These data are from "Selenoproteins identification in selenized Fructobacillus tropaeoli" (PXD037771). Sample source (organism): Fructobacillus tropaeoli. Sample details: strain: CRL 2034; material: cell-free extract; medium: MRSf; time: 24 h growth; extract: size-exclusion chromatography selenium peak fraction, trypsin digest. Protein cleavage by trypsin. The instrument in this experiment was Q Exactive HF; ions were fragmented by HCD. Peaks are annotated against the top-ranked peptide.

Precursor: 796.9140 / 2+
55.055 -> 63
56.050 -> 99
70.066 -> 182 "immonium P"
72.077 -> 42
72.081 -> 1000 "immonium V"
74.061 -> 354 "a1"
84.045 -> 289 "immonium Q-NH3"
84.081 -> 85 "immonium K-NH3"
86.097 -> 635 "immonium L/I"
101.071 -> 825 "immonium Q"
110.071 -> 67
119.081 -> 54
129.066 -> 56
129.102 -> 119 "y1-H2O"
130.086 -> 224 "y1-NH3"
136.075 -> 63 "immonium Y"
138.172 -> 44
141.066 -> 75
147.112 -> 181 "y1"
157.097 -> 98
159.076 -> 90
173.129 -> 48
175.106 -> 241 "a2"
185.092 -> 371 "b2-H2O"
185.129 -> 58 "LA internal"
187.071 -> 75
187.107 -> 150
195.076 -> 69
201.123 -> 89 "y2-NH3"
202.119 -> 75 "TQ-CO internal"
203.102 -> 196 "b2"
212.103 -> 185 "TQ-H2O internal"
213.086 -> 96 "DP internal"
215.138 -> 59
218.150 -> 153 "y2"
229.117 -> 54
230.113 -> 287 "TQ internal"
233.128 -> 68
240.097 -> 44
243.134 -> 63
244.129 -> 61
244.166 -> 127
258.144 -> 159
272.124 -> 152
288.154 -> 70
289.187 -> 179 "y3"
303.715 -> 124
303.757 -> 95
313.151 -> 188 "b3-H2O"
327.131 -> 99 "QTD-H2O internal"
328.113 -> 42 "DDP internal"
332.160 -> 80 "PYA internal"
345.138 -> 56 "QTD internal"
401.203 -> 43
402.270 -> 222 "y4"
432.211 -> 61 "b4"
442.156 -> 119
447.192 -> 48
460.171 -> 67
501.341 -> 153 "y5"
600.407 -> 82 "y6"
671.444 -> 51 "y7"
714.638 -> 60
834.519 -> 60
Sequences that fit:
1) TTQTDDPYAVVLAAK, probability 0.99
PTMs: none
Elemental formula: C70H113N17O25
Monoisotopic mass: 1591.8094 Da
Precursor mass error: +2.6 ppm
Share of listed intensity explained: 73%
Backbone bonds with an ion: 9 of 14
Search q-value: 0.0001
Species: Fructobacillus tropaeoli
Stretches of unproven order: Q3-T4, D5-Y8